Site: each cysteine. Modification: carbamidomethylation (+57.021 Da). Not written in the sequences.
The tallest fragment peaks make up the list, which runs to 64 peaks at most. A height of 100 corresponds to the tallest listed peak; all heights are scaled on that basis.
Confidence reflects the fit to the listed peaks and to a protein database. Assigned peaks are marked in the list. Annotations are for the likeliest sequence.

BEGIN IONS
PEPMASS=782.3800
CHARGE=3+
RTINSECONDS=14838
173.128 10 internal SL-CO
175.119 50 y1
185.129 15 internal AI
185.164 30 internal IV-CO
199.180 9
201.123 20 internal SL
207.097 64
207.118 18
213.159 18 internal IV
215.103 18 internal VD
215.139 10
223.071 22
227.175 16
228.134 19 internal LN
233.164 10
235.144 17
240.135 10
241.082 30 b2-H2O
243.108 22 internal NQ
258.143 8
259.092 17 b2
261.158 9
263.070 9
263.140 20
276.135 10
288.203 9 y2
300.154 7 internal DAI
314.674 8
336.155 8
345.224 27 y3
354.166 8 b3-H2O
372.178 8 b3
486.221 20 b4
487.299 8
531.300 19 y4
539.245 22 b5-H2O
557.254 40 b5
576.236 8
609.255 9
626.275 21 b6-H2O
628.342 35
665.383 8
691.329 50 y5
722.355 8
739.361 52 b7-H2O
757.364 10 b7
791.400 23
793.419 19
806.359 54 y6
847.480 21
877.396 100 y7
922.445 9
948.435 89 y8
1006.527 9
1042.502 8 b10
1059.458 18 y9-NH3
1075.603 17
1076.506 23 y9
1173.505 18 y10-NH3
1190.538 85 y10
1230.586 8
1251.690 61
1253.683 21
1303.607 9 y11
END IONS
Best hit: [Acetyl]-ESLNASIVDAINQAADCWGIR
Chance of being right: 0.99
Also possible: none close
Molecular formula: C99H157N29O35S
Theoretical neutral mass: 2344.1118 Da
Matched intensity: 65%
Bond coverage: 16 of 20
Species: Homo sapiens
Precursor neutral mass: 2344.118 Da
Order not shown by the fragments: E1-S2, S6-I7, V8-A10

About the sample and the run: The material is from Homo sapiens. The sample: strain: OVISE; material: cultured cells; genotype: ARID1A mutant with tet-inducible wild-type ARID1A; treatment: vehicle (DMSO); time: 96 h; medium: RPMI 1640 with 10% fetal calf serum. The proteins were cleaved with trypsin. MS/MS fragmentation: HCD.